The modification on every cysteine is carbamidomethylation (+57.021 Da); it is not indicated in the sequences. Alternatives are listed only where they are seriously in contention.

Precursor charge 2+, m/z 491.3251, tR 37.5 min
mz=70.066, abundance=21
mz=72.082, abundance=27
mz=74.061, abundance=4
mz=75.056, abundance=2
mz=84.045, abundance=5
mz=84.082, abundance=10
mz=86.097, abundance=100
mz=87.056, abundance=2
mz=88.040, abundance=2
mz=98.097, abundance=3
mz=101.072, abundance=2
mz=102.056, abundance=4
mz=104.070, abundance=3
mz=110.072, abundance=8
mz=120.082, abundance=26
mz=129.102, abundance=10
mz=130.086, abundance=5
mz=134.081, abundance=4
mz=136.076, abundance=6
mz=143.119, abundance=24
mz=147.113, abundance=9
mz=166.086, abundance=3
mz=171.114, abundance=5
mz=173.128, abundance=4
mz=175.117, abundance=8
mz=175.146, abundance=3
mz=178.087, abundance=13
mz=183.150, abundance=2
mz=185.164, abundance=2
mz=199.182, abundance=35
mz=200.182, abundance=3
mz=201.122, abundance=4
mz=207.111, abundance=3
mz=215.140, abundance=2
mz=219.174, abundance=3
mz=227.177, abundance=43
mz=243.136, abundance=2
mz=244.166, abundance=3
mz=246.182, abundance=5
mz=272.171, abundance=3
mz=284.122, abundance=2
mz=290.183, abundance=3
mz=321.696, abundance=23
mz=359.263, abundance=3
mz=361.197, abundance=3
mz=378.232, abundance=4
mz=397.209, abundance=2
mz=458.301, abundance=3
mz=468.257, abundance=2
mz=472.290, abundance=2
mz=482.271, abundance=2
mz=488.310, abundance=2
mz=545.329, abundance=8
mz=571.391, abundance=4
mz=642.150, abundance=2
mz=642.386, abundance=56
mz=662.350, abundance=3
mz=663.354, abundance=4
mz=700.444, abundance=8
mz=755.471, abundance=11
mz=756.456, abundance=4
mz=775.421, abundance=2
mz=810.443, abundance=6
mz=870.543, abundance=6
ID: LLLPTPTVK (favoured, 65%); something else (outside chance, 35%)
Measured neutral mass: 980.636 Da
Peaks accounted for: 70.066 (immonium P) | 72.082 (immonium V) | 74.061 (immonium T) | 84.082 (immonium K-NH3) | 86.097 (immonium L/I) | 129.102 (y1-H2O) | 130.086 (y1-NH3) | 147.113 (y1) | 173.128 (internal TV-CO) | 199.182 (a2) | 201.122 (internal TV) | 227.177 (b2) | 246.182 (y2) | 321.696 (y6²⁺) | 378.232 (y7²⁺) | 397.209 (internal PTPT) | 545.329 (y5) | 642.386 (y6) | 755.471 (y7)

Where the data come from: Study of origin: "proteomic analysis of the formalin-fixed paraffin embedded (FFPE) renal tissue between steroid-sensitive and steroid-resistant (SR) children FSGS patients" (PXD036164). Sample species: Homo sapiens. The enzyme used for digestion was trypsin. Recorded with HCD fragmentation (instrument: Q Exactive HF).